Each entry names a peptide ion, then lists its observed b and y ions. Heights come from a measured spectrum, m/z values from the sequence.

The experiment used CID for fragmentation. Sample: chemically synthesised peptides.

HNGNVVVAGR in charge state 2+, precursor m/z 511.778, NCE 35
175.119; 2 "y1" / 232.140; 2 "y2" / 251.161; 2 "y5^2" /
252.109; 39 "b2" / 303.178; 9 "y3" / 309.131; 2 "b3" /
402.246; 14 "y4" / 423.173; 5 "b4" / 424.722; 5 "b9^2" /
501.314; 30 "y5" / 522.242; 8 "b5" / 600.383; 14 "y6" /
621.310; 8 "b6" / 714.426; 12 "y7" / 720.379; 9 "b7" /
771.447; 100 "y8" / 791.416; 5 "b8" / 848.437; 3 "b9" /
885.490; 73 "y9"

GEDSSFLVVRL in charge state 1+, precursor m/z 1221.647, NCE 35
599.424; 2 "y5" / 736.315; 1 "b7" / 746.492; 3 "y6" /
833.524; 3 "y7" / 835.383; 2 "b8" / 920.556; 100 "y8" /
934.452; 1 "b9" / 1035.583; 23 "y9" / 1090.553; 13 "b10"

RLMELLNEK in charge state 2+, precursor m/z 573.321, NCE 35
270.192; 4 "b2" / 276.155; 12 "y2" / 308.687; 1 "y5^2" /
322.183; 1 "b5^2" / 373.208; 22 "y6^2" / 378.725; 1 "b6^2" /
390.198; 19 "y3" / 401.233; 8 "b3" / 435.747; 2 "b7^2" /
495.270; 2 "y8^2" / 500.268; 13 "b8^2" / 503.282; 13 "y4" /
530.276; 44 "b4" / 616.366; 24 "y5" / 643.360; 50 "b5" /
745.409; 3 "y6" / 756.444; 100 "b6" / 870.487; 63 "b7" /
876.450; 6 "y7" / 989.534; 8 "y8" / 999.529; 76 "b8"

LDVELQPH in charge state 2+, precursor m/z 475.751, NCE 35
156.077; 7 "y1" / 229.118; 57 "b2" / 247.640; 1 "y4^2" /
253.130; 41 "y2" / 328.187; 22 "b3" / 361.695; 63 "y6^2" /
381.188; 37 "y3" / 419.209; 4 "y7^2" / 457.229; 44 "b4" /
494.272; 59 "y4" / 570.313; 36 "b5" / 623.315; 75 "y5" /
698.372; 29 "b6" / 722.383; 100 "y6" / 837.410; 12 "y7"

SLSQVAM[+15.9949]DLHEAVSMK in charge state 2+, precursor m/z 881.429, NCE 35
278.153; 2 "y2" / 365.185; 24 "y3" / 457.742; 5 "y8^2" /
464.254; 12 "y4" / 515.282; 19 "b5" / 535.291; 24 "y5" /
549.766; 5 "b10^2" / 586.320; 7 "b6" / 588.773; 2 "y10^2" /
624.292; 10 "y11^2" / 649.806; 7 "b12^2" / 664.333; 36 "y6" /
673.826; 24 "y12^2" / 737.855; 12 "y13^2" / 742.856; 2 "b14^2" /
781.371; 52 "y14^2" / 801.392; 48 "y7" / 837.913; 12 "y15^2" /
848.382; 31 "b8" / 914.476; 26 "y8" / 961.466; 10 "b9" /
1029.503; 36 "y9" / 1098.525; 14 "b10" / 1176.539; 31 "y10" /
1227.567; 21 "b11" / 1247.576; 100 "y11" / 1298.604; 12 "b12" /
1346.644; 21 "y12" / 1397.673; 33 "b13" / 1484.705; 10 "b14" /
1615.745; 10 "b15"

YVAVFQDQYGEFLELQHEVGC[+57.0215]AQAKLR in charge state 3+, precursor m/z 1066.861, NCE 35
334.176; 4 "b3" / 433.245; 2 "b4" / 580.313; 2 "b5" /
634.830; 3 "y11^2" / 698.859; 2 "y12^2" / 708.372; 2 "b6" /
755.401; 5 "y13^2" / 819.923; 4 "y14^2" / 823.398; 2 "b7" /
876.465; 3 "y15^2" / 903.483; 4 "y8" / 949.999; 11 "y16^2" /
951.457; 5 "b8" / 1002.551; 3 "y9" / 1014.520; 4 "y17^2" /
1034.494; 3 "b17^2" / 1043.031; 29 "y18^2" / 1114.520; 3 "b9" /
1124.563; 20 "y19^2" / 1131.594; 2 "y10" / 1188.592; 15 "y20^2" /
1246.105; 41 "y21^2" / 1310.135; 33 "y22^2" / 1383.669; 100 "y23^2" /
1433.203; 18 "y24^2" / 1447.653; 1 "b12" / 1468.722; 25 "y25^2" /
1512.732; 1 "b26^2"

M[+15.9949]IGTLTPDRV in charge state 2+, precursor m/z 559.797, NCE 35
261.127; 26 "b2" / 274.187; 17 "y2" / 294.161; 1 "y5^2" /
318.148; 9 "b3" / 389.214; 3 "y3" / 401.227; 17 "y7^2" /
419.196; 16 "b4" / 429.738; 6 "y8^2" / 486.267; 100 "y4" /
501.258; 72 "b9^2" / 532.280; 49 "b5" / 587.315; 77 "y5" /
633.328; 25 "b6" / 700.399; 35 "y6" / 801.446; 22 "y7" /
845.407; 3 "b8" / 858.468; 80 "y8" / 1001.508; 3 "b9"

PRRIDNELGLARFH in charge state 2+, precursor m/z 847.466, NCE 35
410.262; 4 "b3" / 523.346; 2 "b4" / 618.346; 2 "b11^2" /
638.373; 40 "b5" / 643.367; 2 "y5" / 696.397; 26 "b12^2" /
700.389; 2 "y6" / 720.889; 14 "y12^2" / 752.416; 16 "b6" /
769.931; 100 "b13^2" / 798.940; 4 "y13^2" / 813.473; 18 "y7" /
881.459; 4 "b7" / 942.516; 4 "y8" / 1056.558; 58 "y9" /
1171.585; 6 "y10" / 1284.670; 4 "y11" / 1538.855; 4 "b13"